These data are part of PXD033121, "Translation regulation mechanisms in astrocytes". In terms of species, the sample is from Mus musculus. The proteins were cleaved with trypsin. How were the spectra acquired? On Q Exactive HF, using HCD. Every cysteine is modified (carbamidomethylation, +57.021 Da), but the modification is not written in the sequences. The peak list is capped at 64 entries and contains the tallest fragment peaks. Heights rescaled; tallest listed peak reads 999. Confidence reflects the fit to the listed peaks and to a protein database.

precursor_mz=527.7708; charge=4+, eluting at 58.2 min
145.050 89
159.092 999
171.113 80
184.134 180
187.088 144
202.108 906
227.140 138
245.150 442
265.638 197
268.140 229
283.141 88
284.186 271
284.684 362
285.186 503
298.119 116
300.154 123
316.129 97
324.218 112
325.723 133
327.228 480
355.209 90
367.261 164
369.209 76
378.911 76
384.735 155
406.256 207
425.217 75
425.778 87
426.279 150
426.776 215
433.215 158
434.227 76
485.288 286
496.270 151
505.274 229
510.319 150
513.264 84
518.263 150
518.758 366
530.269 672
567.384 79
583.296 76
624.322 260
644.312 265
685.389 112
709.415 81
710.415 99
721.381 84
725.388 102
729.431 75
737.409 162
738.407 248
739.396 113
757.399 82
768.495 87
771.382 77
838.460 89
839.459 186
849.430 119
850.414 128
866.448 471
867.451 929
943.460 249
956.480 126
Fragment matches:
433.215	y4
530.269	y5 +P
265.638	y5++
644.312	y6 +N
757.399	y7 +I
943.460	y9 +GE
624.322	b6
737.409	b7 +L
369.209	b7++
866.448	b8 +E
268.140	b2-NH3
849.430	b8-NH3
425.217	b8-NH3++
709.415	a7
838.460	a8
283.141	int(PGQ)
300.154	int(GLE)
159.092	imm. W
Plausible peptides:
* QRPGQGLEWIGEINPSNGR, 99%
Formula: C90H142N30O29
Precursor error: -0.9 ppm
Neutral mass: 2107.054 Da
Stretches of unproven order: Q1-G6, W9-I10, G11-E12, S16-R19